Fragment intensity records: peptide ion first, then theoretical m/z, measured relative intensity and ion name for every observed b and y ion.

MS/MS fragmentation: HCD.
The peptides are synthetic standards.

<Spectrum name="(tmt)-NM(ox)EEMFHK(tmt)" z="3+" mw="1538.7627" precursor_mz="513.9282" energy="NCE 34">
<Mz>257.171 330.705 344.213 376.276 396.225 460.747 491.249 513.335 525.268 582.754 598.786 620.291 749.334 791.444 880.374 1027.443</Mz>
<intensity>0.980 0.290 0.060 0.850 0.140 0.060 0.070 1.000 0.010 0.030 0.010 0.130 0.270 0.050 0.210 0.090</intensity>
<ann>"y2²⁺" "y3²⁺" "b1" "y1" "y4²⁺" "y5²⁺" "b2" "y2" "y6²⁺" "b7²⁺" "y7²⁺" "b3" "b4" "y4" "b5" "b6"</ann>
</Spectrum>

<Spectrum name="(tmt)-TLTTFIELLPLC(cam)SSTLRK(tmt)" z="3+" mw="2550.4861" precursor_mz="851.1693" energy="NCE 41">
<Mz>331.218 376.276 444.302 545.350 645.874 646.397 793.466 906.550 1035.592 1080.603 1148.676 1290.740</Mz>
<intensity>0.520 0.590 0.380 0.300 0.630 0.930 1.000 0.350 0.850 0.150 0.130 0.940</intensity>
<ann>"b1" "y1" "b2" "b3" "y9²⁺" "b4" "b5" "b6" "b7" "y7" "b8" "y9"</ann>
</Spectrum>

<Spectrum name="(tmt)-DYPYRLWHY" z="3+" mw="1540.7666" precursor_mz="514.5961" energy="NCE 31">
<Mz>182.081 319.140 345.197 462.742 505.219 508.260 517.764 519.284 599.296 612.324 618.303 680.854 768.377 774.405 1034.521 1223.641</Mz>
<intensity>0.330 0.250 0.440 0.430 0.030 0.530 0.110 0.350 0.210 0.960 0.040 1.000 0.050 0.030 0.070 0.060</intensity>
<ann>"y1" "y2" "b1" "b5²⁺" "y3" "b2" "y7²⁺" "b6²⁺" "y8²⁺" "b7²⁺" "y4" "b8²⁺" "b4" "y5" "y7" "b7"</ann>
</Spectrum>

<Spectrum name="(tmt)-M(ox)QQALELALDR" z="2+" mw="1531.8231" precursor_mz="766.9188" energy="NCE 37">
<Mz>175.119 290.146 403.230 474.267 505.264 587.351 633.323 704.360 716.394 817.444 829.478 900.515 946.487 1028.573 1059.571 1130.608 1156.632 1358.719</Mz>
<intensity>1.000 0.070 0.060 0.090 0.030 0.320 0.050 0.110 0.090 0.050 0.110 0.180 0.120 0.120 0.020 0.020 0.210 0.020</intensity>
<ann>"y1" "y2" "y3" "y4" "b2" "y5" "b3" "b4" "y6" "b5" "y7" "y8" "b6" "y9" "b7" "b8" "y10" "b10"</ann>
</Spectrum>